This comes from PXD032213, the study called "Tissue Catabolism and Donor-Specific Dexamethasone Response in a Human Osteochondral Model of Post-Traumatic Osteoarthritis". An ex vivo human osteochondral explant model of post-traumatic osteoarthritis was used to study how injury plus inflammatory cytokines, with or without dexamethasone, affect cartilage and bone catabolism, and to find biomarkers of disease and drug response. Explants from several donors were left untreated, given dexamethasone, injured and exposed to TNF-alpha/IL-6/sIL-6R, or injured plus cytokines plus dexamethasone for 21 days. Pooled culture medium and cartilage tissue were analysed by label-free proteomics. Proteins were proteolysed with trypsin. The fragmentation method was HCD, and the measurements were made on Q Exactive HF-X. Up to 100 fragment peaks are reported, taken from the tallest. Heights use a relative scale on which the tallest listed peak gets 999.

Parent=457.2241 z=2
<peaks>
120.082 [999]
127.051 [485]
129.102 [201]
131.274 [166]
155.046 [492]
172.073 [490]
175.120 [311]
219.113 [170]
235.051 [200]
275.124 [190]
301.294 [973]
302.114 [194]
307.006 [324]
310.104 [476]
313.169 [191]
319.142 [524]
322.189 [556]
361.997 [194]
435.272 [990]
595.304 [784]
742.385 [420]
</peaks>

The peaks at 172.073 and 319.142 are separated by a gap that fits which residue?
Peak-to-peak difference 147.069; matches phenylalanine (F), residue mass 147.068.

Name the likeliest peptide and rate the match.
GNFC[Carbamidomethyl]LFR, probability 99%

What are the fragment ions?
y_1 (175.120) | y_2 (322.189) | y_3 (435.272) | y_4 (595.304) | b_2 (172.073) | b_3 (319.142) | b_2-NH3 (155.046) | b_3-NH3 (302.114) | imm(F) (120.082)

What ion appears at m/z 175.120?
Peak m/z 175.120 -> y_1: the last residue (R), charge 1+.

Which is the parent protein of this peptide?
Serotransferrin (TF, P02787), residues 636 to 642.

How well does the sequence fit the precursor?
Theory gives m/z 457.2211; the error is then +6.6 ppm.

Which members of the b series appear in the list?
b2 and b3.